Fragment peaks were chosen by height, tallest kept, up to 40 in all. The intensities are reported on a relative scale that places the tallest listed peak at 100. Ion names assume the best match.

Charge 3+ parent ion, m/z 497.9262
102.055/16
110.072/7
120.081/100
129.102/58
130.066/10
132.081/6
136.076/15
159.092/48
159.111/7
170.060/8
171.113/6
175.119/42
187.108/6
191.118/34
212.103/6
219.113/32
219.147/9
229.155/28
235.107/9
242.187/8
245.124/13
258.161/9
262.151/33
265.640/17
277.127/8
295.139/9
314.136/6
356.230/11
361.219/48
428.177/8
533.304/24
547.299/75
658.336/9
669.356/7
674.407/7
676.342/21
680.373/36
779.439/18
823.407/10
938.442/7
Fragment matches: y1 +R at 175.119 | y2 +S at 262.151 | y3 +V at 361.219 | y4 +W at 547.299 | y5 +E at 676.342 | y6 +F at 823.407 | y7 +D at 938.442 | b2 +IK at 242.187 | b3 +N at 356.230 | b6 +PTD at 669.356 | y2-17 at 245.124 | y4-17^2 at 265.640 | y5-18 at 658.336 | int(VS-28) at 159.111 | int(VS) at 187.108 | int(NP) at 212.103 | int(PTD) at 314.136 | int(NPTD) at 428.177 | imm E at 102.055 | imm F at 120.081 | imm W at 159.092
Likeliest peptide: IKNPTDFEWVSR
P(correct): 99%
Chemical formula: C68H102N18O20
Theoretical neutral mass: 1490.7518 Da
Intensity explained: 60%
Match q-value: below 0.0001
Protein: Uncharacterized protein (CHLRE_09g392282v5, A0A2K3DE97)
Protein's organism: Chlamydomonas reinhardtii
Neutral mass: 1490.757 Da
Residues the ladder does not order: I1-K2, P4-T5

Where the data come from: The sample was sourced from Chlamydomonas reinhardtii. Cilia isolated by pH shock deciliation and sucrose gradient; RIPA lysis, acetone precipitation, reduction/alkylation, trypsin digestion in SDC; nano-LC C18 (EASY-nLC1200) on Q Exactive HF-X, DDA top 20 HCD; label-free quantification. Sample conditions: strain: 21gr (CC-1690, mt+); genotype: wild type; material: cilia. The peptides come from proteins digested with trypsin. The data were collected using HCD fragmentation.